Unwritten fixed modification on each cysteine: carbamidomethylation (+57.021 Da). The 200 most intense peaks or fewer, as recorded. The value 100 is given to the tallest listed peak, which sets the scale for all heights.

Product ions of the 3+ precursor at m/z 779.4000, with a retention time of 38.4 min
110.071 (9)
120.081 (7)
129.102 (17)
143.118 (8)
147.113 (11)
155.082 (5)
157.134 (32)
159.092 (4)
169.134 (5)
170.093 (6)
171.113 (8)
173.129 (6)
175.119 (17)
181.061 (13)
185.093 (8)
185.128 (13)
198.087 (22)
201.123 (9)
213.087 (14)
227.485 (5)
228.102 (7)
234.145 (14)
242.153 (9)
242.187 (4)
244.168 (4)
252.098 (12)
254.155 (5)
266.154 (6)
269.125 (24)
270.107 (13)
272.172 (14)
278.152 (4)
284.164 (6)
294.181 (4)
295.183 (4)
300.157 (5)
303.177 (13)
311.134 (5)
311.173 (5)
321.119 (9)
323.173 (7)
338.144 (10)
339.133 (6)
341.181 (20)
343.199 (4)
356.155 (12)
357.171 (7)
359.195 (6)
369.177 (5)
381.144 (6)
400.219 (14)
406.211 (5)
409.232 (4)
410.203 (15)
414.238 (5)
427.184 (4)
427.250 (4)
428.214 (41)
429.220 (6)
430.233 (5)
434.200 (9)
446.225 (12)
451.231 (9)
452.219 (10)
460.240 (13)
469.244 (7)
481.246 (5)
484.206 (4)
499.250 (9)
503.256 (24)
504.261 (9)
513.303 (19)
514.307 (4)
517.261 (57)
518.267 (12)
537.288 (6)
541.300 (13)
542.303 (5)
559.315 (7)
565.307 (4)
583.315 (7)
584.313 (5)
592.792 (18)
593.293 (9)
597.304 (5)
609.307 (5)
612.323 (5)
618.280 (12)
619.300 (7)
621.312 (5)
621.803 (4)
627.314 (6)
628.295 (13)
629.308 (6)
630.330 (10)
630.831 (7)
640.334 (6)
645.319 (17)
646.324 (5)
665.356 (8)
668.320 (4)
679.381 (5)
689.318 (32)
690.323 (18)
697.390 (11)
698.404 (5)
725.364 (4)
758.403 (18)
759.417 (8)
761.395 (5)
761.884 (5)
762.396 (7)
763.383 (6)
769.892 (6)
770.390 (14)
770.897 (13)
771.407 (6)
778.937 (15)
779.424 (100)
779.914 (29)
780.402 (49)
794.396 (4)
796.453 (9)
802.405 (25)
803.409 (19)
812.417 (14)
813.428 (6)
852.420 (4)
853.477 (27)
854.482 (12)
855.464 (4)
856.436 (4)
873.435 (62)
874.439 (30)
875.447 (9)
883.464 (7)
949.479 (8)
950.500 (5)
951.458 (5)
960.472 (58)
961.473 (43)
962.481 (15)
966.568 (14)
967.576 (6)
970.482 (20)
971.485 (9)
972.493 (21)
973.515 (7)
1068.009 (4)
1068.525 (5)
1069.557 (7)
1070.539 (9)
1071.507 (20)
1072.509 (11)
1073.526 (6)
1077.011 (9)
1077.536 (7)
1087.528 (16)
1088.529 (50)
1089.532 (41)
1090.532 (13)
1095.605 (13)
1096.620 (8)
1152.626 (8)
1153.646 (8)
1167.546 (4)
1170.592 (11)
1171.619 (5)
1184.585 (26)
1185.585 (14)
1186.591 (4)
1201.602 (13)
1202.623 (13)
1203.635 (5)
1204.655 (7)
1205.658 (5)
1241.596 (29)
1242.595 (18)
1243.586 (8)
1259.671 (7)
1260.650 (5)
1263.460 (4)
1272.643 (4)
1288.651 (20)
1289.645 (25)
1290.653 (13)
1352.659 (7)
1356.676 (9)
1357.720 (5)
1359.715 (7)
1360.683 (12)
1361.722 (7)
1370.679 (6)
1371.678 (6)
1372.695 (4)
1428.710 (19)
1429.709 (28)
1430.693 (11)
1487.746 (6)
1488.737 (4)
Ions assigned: [(147.113, "y1 +K"), (234.145, "y2 +S"), (460.240, "y4 +PE"), (517.261, "y5 +G"), (645.319, "y6 +Q"), (758.403, "y7 +L"), (873.435, "y8 +D"), (972.493, "y9 +V"), (1087.528, "y10 +D"), (1184.585, "y11 +P"), (592.792, "y11^2"), (1241.596, "y12 +G"), (621.312, "y12^2"), (242.187, "b2 +IK"), (414.238, "b4 +GD"), (513.303, "b5 +V"), (697.390, "b7 +PS"), (796.453, "b8 +V"), (853.477, "b9 +G"), (966.568, "b10 +L"), (1095.605, "b11 +E"), (1152.626, "b12 +G"), (129.102, "y1-H2O"), (499.250, "y5-H2O"), (627.314, "y6-H2O"), (628.295, "y6-NH3"), (428.214, "y8-H2O^2"), (1167.546, "y11-NH3"), (761.884, "y15-H2O^2"), (679.381, "b7-H2O"), (270.107, "GPD internal"), (300.157, "GLE internal"), (341.181, "PSVG internal"), (369.177, "GDVP internal"), (400.219, "KGDV internal"), (427.184, "PDVD internal"), (668.320, "PDVDLQ internal"), (514.307, "b5 iso1"), (518.267, "y5 iso1"), (593.293, "y11^2 iso1"), (646.324, "y6 iso1"), (854.482, "b9 iso1"), (874.439, "y8 iso1"), (875.447, "y8 iso2"), (967.576, "b10 iso1"), (1185.585, "y11 iso1"), (1186.591, "y11 iso2"), (1242.595, "y12 iso1")]
Peptide: IKGDVPSVGLEGPDVDLQGPESK, almost certain
Error: -5.4 ppm
Share of listed intensity explained: 30%
Bonds covered: 18 of 22
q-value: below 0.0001
Organism: Bos taurus
Observed mass: 2335.178 Da
Order not fixed by the main ion series: I1-K2, G3-D4, P6-S7, P20-E21

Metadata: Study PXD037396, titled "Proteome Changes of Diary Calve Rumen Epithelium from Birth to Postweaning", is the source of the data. The sample originates from Bos taurus. Sample conditions: strain: Holstein; material: rumen epithelium. The proteins had been digested by trypsin. Precursors were fragmented using HCD; instrument: Q Exactive HF.